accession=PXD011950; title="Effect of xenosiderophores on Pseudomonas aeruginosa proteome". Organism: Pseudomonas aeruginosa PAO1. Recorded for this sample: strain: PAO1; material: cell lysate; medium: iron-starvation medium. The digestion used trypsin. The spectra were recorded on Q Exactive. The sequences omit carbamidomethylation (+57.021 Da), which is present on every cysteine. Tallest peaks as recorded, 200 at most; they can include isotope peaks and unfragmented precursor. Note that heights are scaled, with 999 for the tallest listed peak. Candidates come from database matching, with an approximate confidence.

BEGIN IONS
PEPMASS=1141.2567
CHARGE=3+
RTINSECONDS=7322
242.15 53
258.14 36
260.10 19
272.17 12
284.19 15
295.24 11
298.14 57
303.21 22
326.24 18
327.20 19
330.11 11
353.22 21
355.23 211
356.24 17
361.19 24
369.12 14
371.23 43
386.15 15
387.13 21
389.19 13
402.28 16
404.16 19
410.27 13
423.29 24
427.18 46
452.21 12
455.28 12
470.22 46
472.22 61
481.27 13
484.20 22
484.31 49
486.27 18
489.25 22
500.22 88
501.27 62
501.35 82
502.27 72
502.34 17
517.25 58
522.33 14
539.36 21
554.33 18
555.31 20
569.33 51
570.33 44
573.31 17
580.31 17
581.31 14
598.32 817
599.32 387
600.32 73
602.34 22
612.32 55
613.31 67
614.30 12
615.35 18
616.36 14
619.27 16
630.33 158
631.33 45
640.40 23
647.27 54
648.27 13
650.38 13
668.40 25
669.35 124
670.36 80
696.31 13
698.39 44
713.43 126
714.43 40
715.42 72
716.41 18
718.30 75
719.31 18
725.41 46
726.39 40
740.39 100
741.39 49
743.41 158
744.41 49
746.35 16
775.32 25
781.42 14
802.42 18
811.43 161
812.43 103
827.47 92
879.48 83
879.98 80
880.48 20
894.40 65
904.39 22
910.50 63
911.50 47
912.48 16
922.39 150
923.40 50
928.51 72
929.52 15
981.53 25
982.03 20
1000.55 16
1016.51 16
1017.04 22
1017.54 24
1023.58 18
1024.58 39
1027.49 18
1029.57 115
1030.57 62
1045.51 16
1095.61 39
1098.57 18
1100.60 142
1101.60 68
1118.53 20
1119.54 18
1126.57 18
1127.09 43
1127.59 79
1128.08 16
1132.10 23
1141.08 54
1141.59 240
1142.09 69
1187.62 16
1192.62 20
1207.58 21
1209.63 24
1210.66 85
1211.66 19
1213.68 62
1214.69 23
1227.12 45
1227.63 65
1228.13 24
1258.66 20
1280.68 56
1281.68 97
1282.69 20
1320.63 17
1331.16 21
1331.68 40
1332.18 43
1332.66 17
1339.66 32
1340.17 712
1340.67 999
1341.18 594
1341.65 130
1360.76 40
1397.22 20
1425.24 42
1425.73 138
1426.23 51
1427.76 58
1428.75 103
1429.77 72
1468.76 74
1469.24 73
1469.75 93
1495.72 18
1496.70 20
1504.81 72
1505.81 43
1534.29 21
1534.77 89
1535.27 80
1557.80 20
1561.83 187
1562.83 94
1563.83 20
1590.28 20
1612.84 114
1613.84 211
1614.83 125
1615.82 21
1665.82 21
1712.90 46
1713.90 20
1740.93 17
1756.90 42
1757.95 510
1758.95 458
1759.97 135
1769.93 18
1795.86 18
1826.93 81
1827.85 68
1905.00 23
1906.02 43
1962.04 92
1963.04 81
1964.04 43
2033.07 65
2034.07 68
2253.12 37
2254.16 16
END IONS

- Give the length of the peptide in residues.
  33 amino acid residues.

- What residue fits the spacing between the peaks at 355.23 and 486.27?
  The distance between the peaks is 131.04, which fits the residue mass of methionine (M), 131.04.

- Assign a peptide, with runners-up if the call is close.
    LLQMSGIPEAEGYAGFPVGGSFLATTNPDVVKR | 99%

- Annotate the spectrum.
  {"242.15": "LQ internal", "258.14": "SGI internal", "260.10": "QM internal", "298.14": "PEA internal", "303.21": "y2", "355.23": "b3", "356.24": "b3 M+1", "389.19": "MSGI internal", "402.28": "y3", "404.16": "QMSG internal", "427.18": "PEAE internal", "484.20": "PEAEG internal", "486.27": "b4", "501.35": "y4", "573.31": "b5", "602.34": "a6", "612.32": "b6-H2O", "613.31": "b6-NH3", "630.33": "b6", "631.33": "b6 M+1", "647.27": "PEAEGY internal", "648.27": "PEAEGY internal M+1", "713.43": "y6", "714.43": "y6 M+1", "715.42": "a7", "725.41": "b7-H2O", "726.39": "b7-NH3", "743.41": "b7", "744.41": "b7 M+1", "781.42": "y15^2", "827.47": "y7", "879.48": "y17^2", "879.98": "y17^2 M+1", "880.48": "y17^2 M+2", "910.50": "y8-H2O", "911.50": "y8-H2O M+1", "928.51": "y8", "929.52": "y8 M+1", "981.53": "y19^2", "982.03": "y19^2 M+1", "1017.04": "y20^2", "1017.54": "y20^2 M+1", "1029.57": "y9", "1030.57": "y9 M+1", "1098.57": "y21^2", "1100.60": "y10", "1101.60": "y10 M+1", "1127.09": "y22^2", "1127.59": "y22^2 M+1", "1128.08": "y22^2 M+2", "1213.68": "y11", "1214.69": "y11 M+1", "1227.12": "y24^2", "1227.63": "y24^2 M+1", "1228.13": "y24^2 M+2", "1331.16": "y26-H2O^2", "1331.68": "y26-NH3^2", "1332.18": "y26-NH3^2 M+1", "1340.17": "y26^2", "1340.67": "y26^2 M+1", "1341.18": "y26^2 M+2", "1360.76": "y12", "1425.24": "y28^2", "1425.73": "y28^2 M+1", "1426.23": "y28^2 M+2", "1468.76": "y29^2", "1504.81": "y14", "1505.81": "y14 M+1", "1561.83": "y15", "1562.83": "y15 M+1", "1563.83": "y15 M+2", "1740.93": "y17-NH3", "1757.95": "y17", "1758.95": "y17 M+1", "1905.00": "y18", "1962.04": "y19", "1963.04": "y19 M+1", "1964.04": "y19 M+2", "2033.07": "y20", "2034.07": "y20 M+1"}
Likely interfering peptide: LLVEGGVGQFADALVAAAPPGAEK/2 at m/z 1140.62, with b3 326.24, b4 455.28, y5 501.27, b6 569.33, y6 598.32, y7 669.35, y8 740.39, y9 811.43, b10 1000.55, y11 1023.58, y14 1280.68, y15 1427.76, y17 1612.84